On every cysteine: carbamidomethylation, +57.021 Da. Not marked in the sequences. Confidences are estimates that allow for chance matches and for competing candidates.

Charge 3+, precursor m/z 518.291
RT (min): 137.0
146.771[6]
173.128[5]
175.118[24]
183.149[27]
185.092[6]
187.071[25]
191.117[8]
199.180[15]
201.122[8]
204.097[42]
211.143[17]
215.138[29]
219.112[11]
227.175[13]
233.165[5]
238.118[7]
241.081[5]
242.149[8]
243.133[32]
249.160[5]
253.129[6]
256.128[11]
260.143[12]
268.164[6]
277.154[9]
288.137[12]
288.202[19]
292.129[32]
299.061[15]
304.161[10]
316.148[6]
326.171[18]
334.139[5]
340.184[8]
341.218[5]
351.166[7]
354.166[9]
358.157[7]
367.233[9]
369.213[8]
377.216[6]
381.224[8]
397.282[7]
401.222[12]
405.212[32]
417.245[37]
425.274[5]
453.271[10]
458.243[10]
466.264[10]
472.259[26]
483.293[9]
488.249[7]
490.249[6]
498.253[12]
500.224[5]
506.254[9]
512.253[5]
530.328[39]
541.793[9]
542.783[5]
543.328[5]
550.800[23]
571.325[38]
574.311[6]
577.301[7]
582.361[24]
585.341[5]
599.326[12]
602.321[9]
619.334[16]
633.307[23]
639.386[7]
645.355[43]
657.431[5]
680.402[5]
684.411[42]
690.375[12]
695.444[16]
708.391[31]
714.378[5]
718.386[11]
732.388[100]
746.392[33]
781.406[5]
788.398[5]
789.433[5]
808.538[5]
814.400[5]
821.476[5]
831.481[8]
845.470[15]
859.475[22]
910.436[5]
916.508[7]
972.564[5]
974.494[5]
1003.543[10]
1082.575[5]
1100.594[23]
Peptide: IEPIPSALSDIIER (secure)
Chemical formula: C69H117N17O23 | Bonds covered: 12 of 13
Peaks accounted for:
- y1, 175.118
- y2, 304.161
- y3, 417.245
- y4, 530.328
- y5, 645.355
- y6, 732.388
- y7, 845.470
- y8, 916.508
- y9, 1003.543
- y10, 1100.594
- y10++, 550.800
- b2, 243.133
- b3, 340.184
- b4, 453.271
- b7, 708.391
- b8, 821.476
- y6-H2O, 714.378
- y10-H2O, 1082.575
- y10-H2O++, 541.793
- b7-H2O, 690.375
- a2, 215.138
- a4, 425.274
- int. PSA-H2O, 238.118
- int. PSA, 256.128
- int. LSD, 316.148
- int. IPSA, 369.213
- int. PIPSA, 466.264

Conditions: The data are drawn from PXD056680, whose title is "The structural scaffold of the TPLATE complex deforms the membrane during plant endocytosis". Taxonomy: Arabidopsis thaliana. Protease for the digest: trypsin.